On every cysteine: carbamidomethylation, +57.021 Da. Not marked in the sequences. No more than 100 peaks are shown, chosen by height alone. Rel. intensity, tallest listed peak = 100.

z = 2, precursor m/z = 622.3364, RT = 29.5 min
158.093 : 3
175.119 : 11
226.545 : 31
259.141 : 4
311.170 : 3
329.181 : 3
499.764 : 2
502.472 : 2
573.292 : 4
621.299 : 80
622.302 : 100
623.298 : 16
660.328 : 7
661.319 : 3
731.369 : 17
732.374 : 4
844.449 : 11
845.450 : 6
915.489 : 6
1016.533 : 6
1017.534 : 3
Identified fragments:
  175.119 y1
  573.292 y5
  660.328 y6
  731.369 y7
  844.449 y8
  915.489 y9
  1016.533 y10
  329.181 b3
  158.093 y1-NH3
  259.141 y2-NH3
  499.764 y10-H2O++
  311.170 b3-H2O
  732.374 y7 iso1
  845.450 y8 iso1
  1017.534 y10 iso1
Hits:
1. INTALASPEATR - firm
Mods: none | Molecular formula: C52H90N16O19 | Calculated monoisotopic mass: 1242.6568 Da | Cleavages seen: 7 of 11 | Residues whose order the peaks leave open: I1-N2, P8-T11

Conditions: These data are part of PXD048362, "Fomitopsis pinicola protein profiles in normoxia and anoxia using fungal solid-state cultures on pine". Sample origin: Fomitopsis pinicola. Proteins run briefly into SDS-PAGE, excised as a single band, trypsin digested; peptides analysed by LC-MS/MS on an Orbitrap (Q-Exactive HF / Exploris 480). Enzymatic digestion was performed using trypsin. MS instrument: Orbitrap Exploris 480.